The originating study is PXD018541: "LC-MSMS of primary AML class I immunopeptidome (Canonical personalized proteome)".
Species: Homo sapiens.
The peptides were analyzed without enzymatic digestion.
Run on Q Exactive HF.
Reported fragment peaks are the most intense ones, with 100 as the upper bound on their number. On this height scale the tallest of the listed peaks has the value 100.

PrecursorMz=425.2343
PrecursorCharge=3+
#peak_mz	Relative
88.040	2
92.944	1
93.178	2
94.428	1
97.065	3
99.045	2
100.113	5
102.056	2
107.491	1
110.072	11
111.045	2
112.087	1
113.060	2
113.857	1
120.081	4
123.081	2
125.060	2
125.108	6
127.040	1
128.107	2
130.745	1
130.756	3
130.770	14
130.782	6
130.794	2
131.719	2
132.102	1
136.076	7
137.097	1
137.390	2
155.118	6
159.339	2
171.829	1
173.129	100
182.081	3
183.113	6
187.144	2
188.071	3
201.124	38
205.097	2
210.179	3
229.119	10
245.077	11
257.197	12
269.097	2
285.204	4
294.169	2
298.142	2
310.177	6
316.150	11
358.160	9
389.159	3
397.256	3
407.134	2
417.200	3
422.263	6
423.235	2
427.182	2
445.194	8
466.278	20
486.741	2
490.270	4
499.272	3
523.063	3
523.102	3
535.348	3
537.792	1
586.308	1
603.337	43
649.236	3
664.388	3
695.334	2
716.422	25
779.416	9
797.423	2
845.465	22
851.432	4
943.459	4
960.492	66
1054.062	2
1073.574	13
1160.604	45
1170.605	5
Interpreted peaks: 182.08 y1 | 310.18 y2 | 466.28 y3 | 603.34 y4 | 716.42 y5 | 845.47 y6 | 423.24 y6^2 | 960.49 y7 | 1073.57 y8 | 1160.60 y9 | 201.12 b2 | 586.31 y4-NH3 | 943.46 y7-NH3 | 183.11 b2-H2O | 173.13 a2 | 229.12 internal-LD | 245.08 internal-DE | 285.20 internal-RK | 294.17 internal-HR | 298.14 internal-SLD-H2O | 316.15 internal-SLD | 358.16 internal-LDE | 422.26 internal-HRK | 445.19 internal-SLDE | 535.35 internal-LHRK | 88.04 D immonium | 102.06 E immonium | 110.07 H immonium | 112.09 R-NH3 immonium | 136.08 Y immonium
Best match: LSLDELHRKY - very high
Mods: none; Precursor error: -1.2 ppm; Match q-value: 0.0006; Observed mass: 1272.681 Da; Residues whose order the peaks leave open: none